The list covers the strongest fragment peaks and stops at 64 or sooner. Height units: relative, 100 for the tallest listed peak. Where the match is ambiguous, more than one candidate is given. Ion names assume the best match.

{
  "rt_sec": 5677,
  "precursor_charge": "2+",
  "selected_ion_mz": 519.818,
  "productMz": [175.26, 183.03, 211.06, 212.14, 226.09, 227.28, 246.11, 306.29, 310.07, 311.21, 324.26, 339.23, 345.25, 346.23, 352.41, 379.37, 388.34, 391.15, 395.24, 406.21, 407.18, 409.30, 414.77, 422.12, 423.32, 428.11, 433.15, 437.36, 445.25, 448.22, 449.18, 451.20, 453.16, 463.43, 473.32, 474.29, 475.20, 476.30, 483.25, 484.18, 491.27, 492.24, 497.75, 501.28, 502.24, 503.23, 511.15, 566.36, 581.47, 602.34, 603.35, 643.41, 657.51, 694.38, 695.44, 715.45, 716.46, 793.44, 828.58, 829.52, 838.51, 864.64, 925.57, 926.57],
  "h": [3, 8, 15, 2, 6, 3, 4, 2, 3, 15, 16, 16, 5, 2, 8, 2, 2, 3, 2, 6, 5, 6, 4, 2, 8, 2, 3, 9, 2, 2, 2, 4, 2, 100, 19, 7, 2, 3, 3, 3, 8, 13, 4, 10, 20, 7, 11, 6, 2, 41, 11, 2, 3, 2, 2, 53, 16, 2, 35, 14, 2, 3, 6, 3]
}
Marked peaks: 175.26 = y1 +R, 246.11 = y2 +A, 345.25 = y3 +V, 473.32 = y4 +Q, 602.34 = y5 +E, 715.45 = y6 +L, 828.58 = y7 +I, 414.77 = y7^2, 925.57 = y8 +P, 463.43 = y8^2, 211.06 = b2 +LP, 324.26 = b3 +I, 437.36 = b4 +L, 566.36 = b5 +E, 694.38 = b6 +Q, 793.44 = b7 +V, 864.64 = b8 +A, 306.29 = b3-H2O, 409.30 = a4, 511.15 = p-H2O^2, 474.29 = y4 iso1, 603.35 = y5 iso1, 716.46 = y6 iso1, 829.52 = y7 iso1, 926.57 = y8 iso1
What it could be: {"LPILEQVAR": 0.50, "IPLLEQVAR": 0.50}
Observed mass: 1037.621 Da

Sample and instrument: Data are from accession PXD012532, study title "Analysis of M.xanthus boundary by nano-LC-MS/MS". The analysed material came from Myxococcus xanthus DK 1622. Experimental condition: strain: DK1622; material: colony cells from interaction zone; medium: CTT agar (1.5%); pairing: wild type with wild type (non-boundary); genotype: wild type. Peptides were generated by digestion with trypsin. Data were collected with CID fragmentation on LTQ Orbitrap Velos. The fragment scans are low resolution (about ±0.5 m/z).